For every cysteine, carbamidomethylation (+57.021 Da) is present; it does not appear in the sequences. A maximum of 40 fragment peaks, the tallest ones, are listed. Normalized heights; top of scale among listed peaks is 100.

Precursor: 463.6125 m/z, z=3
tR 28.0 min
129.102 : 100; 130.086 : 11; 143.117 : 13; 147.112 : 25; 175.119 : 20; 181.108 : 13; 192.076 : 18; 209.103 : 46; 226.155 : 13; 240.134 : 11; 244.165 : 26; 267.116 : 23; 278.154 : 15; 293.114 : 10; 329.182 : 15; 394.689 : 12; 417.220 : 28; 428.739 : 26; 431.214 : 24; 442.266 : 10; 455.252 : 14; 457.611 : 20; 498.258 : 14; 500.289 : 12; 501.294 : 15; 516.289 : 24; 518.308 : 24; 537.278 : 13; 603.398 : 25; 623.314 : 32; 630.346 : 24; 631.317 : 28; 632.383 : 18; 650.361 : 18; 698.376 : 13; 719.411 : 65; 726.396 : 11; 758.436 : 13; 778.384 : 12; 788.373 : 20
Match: RLFTLKEEKPK, probability 99%
Modified residues: none; Mass error: -2.2 ppm; Matched intensity: 32%; Bond coverage: 6 of 10; Source protein: ADP-ribosylation factor-like protein 6-interacting protein 1 (ARL6IP1, Q15041); Protein's organism: Homo sapiens; Precursor neutral mass: 1387.816 Da; Residues the ladder does not order: R1-T4, E8-K9
Peak annotations: 129.102 = y1-H2O | 130.086 = y1-NH3 | 147.112 = y1 | 226.155 = y2-H2O | 244.165 = y2 | 457.611 = prec-H2O 3+ | 500.289 = b4-H2O | 501.294 = y4 | 518.308 = b4 | 630.346 = y5 | 758.436 = y6
Another precursor seems to contribute: AHSIQIMK (2+), giving 209.103 = b2 | 278.154 = y2 | 537.278 = b5 | 632.383 = y5 | 650.361 = b6 | 719.411 = y6

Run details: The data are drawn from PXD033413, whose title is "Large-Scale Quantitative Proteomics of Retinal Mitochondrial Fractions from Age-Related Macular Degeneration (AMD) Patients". Species of origin: Homo sapiens. Recorded for this sample: material: retinal pigment epithelium, organelle-enriched fraction; clinical group: no AMD (Minnesota Grading System stage 1). The enzyme used for digestion was trypsin. Note that the instrument was Orbitrap Fusion Lumos.